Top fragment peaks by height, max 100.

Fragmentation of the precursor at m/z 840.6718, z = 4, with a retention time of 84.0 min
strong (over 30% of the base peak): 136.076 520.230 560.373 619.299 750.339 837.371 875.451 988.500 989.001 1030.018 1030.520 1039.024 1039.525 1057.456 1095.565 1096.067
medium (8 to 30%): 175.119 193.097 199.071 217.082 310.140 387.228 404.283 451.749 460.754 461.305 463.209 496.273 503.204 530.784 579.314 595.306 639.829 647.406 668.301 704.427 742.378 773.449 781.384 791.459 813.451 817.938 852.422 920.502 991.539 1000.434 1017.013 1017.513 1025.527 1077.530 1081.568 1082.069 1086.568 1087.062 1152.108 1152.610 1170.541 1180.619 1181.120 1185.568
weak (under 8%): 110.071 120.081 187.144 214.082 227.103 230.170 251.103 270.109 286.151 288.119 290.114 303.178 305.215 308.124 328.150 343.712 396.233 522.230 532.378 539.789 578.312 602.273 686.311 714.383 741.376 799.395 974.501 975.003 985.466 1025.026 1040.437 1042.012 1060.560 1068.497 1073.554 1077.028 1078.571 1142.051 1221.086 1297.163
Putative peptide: [+304.2071]-VGVSGSEASEALSRDPETLLGYSMVGC[+57.0215]QR (high)
Formula: C134[13C]7H232N38[15N]2O50S2; Mass error: +3.7 ppm; Matched intensity: 79%; Backbone bonds with an ion: 24 of 28; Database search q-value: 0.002; From protein: Fatty acid synthase (Fasn, P19096); Position in protein: 109-137; Organism: Mus musculus; Termini: one end was not made by the enzyme; Stretches of unproven order: A11-R14, P16-E17
Ions assigned: 136.076: imm. Y | 175.119: y1 | 199.071: int(SE-H2O) | 217.082: int(SE) | 227.103: int(PE) | 251.103: int(YS) | 270.109: int(SEA-H2O) | 286.151: y2-NH3 | 288.119: int(SEA) | 290.114: int(GYS-H2O) | 303.178: y2 | 305.215: whole tag | 308.124: int(GYS) | 310.140: int(PET-H2O) | 328.150: int(PET) | 404.283: b1 | 461.305: b2 | 463.209: y3 | 503.204: y4-NH3 | 520.230: y4 | 532.378: a3 | 560.373: b3 | 602.273: y5-NH3 | 619.299: y5 | 647.406: b4 | 704.427: b5 | 750.339: y6 | 773.449: b6-H2O | 791.459: b6 | 817.938: b14(2+) | 837.371: y7 | 875.451: b15(2+) | 920.502: b7 | 988.500: b17(2+) | 989.001: b17(2+) M+1 | 991.539: b8 | 1000.434: y8 | 1030.018: b18-H2O(2+) | 1030.520: b18-NH3(2+) | 1039.024: b18(2+) | 1039.525: b18(2+) M+1 | 1040.437: y9-NH3 | 1057.456: y9 | 1060.560: b9-H2O | 1077.028: y19(2+) | 1077.530: y19(2+) M+1 | 1078.571: b9 | 1086.568: b19-H2O(2+) | 1087.062: b19-NH3(2+) | 1095.565: b19(2+) | 1096.067: b19(2+) M+1 | 1152.108: b20(2+) | 1152.610: b20(2+) M+1 | 1170.541: y10 | 1180.619: b21(2+) | 1181.120: b21(2+) M+1 | 1297.163: b23-NH3(2+)

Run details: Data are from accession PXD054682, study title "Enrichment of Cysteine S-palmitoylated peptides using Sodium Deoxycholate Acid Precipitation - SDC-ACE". The study covers Acyrthosiphon pisum and Mus musculus. The sample: material: tissue membrane protein fraction (pooled TMT mix of six tissues); tmt channels: kidney, heart, brain, liver, brown adipose tissue, white adipose tissue (2 replicates each), tissue mixture; extract: SDC-ACE enriched de-palmitoylated peptides; method: TMTpro labelling, high pH RP fractionation, Orbitrap Exploris 480, HCD; fraction: high pH fraction 05. Protein digestion was performed with trypsin. Method used for fragmentation: HCD.